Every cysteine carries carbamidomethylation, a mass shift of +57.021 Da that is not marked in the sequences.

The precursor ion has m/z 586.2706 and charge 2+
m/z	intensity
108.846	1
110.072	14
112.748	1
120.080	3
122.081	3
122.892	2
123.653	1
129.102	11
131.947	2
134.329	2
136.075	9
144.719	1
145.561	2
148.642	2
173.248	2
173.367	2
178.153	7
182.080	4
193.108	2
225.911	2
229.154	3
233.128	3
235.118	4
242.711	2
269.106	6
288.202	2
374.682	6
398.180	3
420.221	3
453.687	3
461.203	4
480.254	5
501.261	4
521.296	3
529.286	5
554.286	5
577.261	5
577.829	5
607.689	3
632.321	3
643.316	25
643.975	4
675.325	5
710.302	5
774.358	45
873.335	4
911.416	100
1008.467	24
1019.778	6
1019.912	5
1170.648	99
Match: YPHMYARAY
ID confidence: 99%
Formula: C55H74N14O13S | Theoretical neutral mass: 1170.5280 Da | Precursor error: -1.2 ppm | Protein: Regulator of nonsense transcripts 3B (UPF3B, Q9BZI7) | Residues: 90-98
Ions assigned:
108.846	1	unassigned
110.072	14	Imm-H
112.748	1	unassigned
120.080	3	unassigned
122.081	3	unassigned
122.892	2	unassigned
123.653	1	unassigned
129.102	11	unassigned
131.947	2	unassigned
134.329	2	unassigned
136.075	9	Imm-Y
144.719	1	unassigned
145.561	2	unassigned
148.642	2	unassigned
173.248	2	unassigned
173.367	2	unassigned
178.153	7	unassigned
182.080	4	y1
193.108	2	unassigned
225.911	2	unassigned
229.154	3	unassigned
233.128	3	a2
235.118	4	int(PH)
242.711	2	unassigned
269.106	6	int(HM)
288.202	2	unassigned
374.682	6	unassigned
398.180	3	b3
420.221	3	unassigned
453.687	3	unassigned
461.203	4	unassigned
480.254	5	y4
501.261	4	unassigned
521.296	3	unassigned
529.286	5	unassigned
554.286	5	unassigned
577.261	5	precursor-H2O++
577.829	5	unassigned
607.689	3	unassigned
632.321	3	unassigned
643.316	25	y5
643.975	4	unassigned
675.325	5	unassigned
710.302	5	unassigned
774.358	45	y6
873.335	4	unassigned
911.416	100	y7
1008.467	24	y8
1019.778	6	unassigned
1019.912	5	unassigned
1170.648	99	unassigned

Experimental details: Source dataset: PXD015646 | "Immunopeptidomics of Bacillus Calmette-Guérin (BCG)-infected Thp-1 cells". Experimental condition: organism: Homo sapiens infected with Mycobacterium bovis BCG; strain: THP-1; material: macrophage-like cells (PMA-differentiated); treatment: infection with BCG-GFP; extract: HLA class I-bound peptides (W6/32 immunoprecipitation); fraction: pooled odd HPLC fractions. These are peptides measured without any protease digest. The mass spectrometer was Orbitrap Fusion Lumos.